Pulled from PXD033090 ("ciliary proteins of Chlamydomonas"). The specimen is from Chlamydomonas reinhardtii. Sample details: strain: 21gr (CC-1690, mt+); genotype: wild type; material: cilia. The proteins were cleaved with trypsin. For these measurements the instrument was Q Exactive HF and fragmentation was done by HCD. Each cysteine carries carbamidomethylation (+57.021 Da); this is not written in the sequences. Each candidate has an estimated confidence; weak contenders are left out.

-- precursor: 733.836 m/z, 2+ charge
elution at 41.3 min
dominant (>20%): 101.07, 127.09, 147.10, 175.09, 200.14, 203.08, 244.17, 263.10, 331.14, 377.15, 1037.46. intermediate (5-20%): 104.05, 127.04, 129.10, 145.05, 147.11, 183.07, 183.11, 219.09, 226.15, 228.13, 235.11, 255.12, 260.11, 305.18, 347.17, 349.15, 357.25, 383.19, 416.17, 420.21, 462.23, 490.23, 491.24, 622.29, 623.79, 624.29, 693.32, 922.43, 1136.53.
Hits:
#1 AMQVDTQAMADSAK | confident
Modifications: none
Calculated mass: 1465.6541 Da
Intensity explained: 48%
Organism: Chlamydomonas reinhardtii
Neutral mass: 1465.657 Da
Residues the ladder does not order: A1-M2, T6-Q7, S12-A13
What each peak is: 147.11 [y1], 305.18 [y3], 420.21 [y4], 491.24 [y5], 622.29 [y6], 693.32 [y7], 347.17 [y7^2], 922.43 [y9], 1037.46 [y10], 1136.53 [y11], 203.08 [b2], 331.14 [b3], 129.10 [y1-H2O], 200.14 [y2-H2O], 623.79 [y12-H2O^2], 175.09 [a2], 101.07 [imm Q], 104.05 [imm M], 624.29 [y12-H2O^2+i]